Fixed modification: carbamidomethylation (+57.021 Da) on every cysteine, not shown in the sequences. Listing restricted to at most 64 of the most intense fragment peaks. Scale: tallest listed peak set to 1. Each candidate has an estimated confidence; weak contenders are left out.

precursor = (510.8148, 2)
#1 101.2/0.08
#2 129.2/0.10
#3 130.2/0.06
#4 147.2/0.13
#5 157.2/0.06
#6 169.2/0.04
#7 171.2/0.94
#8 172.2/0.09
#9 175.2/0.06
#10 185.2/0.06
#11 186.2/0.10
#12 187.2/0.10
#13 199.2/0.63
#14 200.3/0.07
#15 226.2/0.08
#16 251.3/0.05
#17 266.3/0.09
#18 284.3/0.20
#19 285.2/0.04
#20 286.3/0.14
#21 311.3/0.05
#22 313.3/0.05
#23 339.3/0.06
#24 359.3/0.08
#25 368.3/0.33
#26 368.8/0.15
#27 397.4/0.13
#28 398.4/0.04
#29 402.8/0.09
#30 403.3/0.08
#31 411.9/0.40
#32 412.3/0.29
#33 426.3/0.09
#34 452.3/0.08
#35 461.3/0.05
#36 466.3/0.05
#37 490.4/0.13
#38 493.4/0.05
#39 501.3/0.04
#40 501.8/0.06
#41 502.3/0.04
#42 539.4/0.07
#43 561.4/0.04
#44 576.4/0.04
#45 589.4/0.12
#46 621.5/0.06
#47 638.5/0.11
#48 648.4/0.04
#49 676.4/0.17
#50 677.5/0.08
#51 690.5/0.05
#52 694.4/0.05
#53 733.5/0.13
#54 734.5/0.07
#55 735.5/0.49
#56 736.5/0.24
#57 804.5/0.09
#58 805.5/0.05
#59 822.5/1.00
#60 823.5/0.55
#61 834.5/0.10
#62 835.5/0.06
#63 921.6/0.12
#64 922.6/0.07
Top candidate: VVSPQILHK
ID confidence: firm, 99%
PTMs: none
Precursor mass error: +2.2 ppm
Share of listed intensity explained: 65%
Bonds covered: 7 of 8
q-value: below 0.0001
From protein: 3-hydroxypropionate--CoA ligase [ADP-forming] (Nmar_1309, A9A2G6)
Protein positions: 62-70
Taxon: Nitrosopumilus maritimus
Observed mass: 1019.615 Da
Marked peaks:
  822.5 y(7)
  171.2 a(2)
  199.2 b(2)
  823.5 y(7) M+1
  735.5 y(6)
  411.9 y(7)^2
  368.3 y(6)^2
  736.5 y(6) M+1
  284.3 y(2)
  286.3 b(3)
  397.4 y(3)
  147.2 y(1)
  921.6 y(8)
  638.5 y(5)
  129.2 y(1)-H2O
  266.3 y(2)-H2O
  804.5 y(7)-H2O
  402.8 y(7)-H2O^2
  922.6 y(8) M+1
  621.5 y(5)-NH3
  461.3 y(8)^2
  398.4 y(3) M+1

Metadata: The biological material was derived from Nitrosopumilus maritimus SCM1. Sample details: strain: SCM1; material: whole cells; medium: trace metal clean medium with 1 mM ammonia. Protease used: trypsin. Source instrument: Orbitrap Fusion. Low-resolution MS/MS; allow 0.5 m/z on fragment masses.